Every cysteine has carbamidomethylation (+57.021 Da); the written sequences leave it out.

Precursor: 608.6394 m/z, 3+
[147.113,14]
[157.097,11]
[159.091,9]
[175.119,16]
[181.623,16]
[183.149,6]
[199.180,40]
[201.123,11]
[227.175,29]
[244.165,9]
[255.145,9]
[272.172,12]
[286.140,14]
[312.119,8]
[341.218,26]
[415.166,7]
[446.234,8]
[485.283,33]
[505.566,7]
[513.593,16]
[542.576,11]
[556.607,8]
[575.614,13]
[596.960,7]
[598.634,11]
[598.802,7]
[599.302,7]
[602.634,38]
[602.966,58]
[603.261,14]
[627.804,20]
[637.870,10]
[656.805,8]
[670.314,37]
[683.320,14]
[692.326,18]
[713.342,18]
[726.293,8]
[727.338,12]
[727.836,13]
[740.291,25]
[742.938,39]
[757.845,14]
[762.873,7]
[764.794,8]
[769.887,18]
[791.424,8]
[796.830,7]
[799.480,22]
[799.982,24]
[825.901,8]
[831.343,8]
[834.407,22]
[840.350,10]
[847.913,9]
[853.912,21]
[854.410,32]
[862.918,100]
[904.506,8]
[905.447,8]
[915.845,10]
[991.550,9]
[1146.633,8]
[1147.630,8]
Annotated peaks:
- 175.119: y1 +R
- 272.172: y2 +P
- 485.283: y4 +NV
- 656.805: y11 2+
- 713.342: y12 2+ +L
- 769.887: y13 2+ +L
- 513.593: y13 3+
- 834.407: y14 2+ +E
- 556.607: y14 3+
- 862.918: y15 2+ +G
- 575.614: y15 3+
- 157.097: b2 +VG
- 286.140: b3 +E
- 255.145: y2-NH3
- 825.901: y14-NH3 2+
- 853.912: y15-H2O 2+
- 854.410: y15-NH3 2+
- 602.634: precursor-H2O 3+
- 602.966: precursor-NH3 3+
Best candidate: VGELLQQISAFDNVPR, carrying a calcium ion in place of two protons (+37.947 Da) at an undetermined site
ID confidence: fairly confident
Alternative assignments: -
From protein: Cell growth-regulating nucleolar protein (Lyar, G3GWE6); Precursor neutral mass: 1822.896 Da

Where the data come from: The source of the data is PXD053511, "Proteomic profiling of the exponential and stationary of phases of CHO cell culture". Species of origin: Cricetulus griseus. Cells treated briefly with cycloheximide, pelleted, RIPA lysis with sonication, semi-automated SP3 tryptic digestion; nano-LC C18 (50 cm PepMap) 140 min gradient, Orbitrap Eclipse positive-mode DDA with HCD, Orbitrap MS2. Experimental condition: strain: CHO-K1GS (non-antibody producing); material: cell pellet; medium: CD FortiCHO with 4 mM L-glutamine; treatment: cycloheximide before harvest; dose: 100 µg/ml for 5 min; time: 96 h (exponential phase). Digested with trypsin. Spectra were recorded on Orbitrap Eclipse using HCD fragmentation.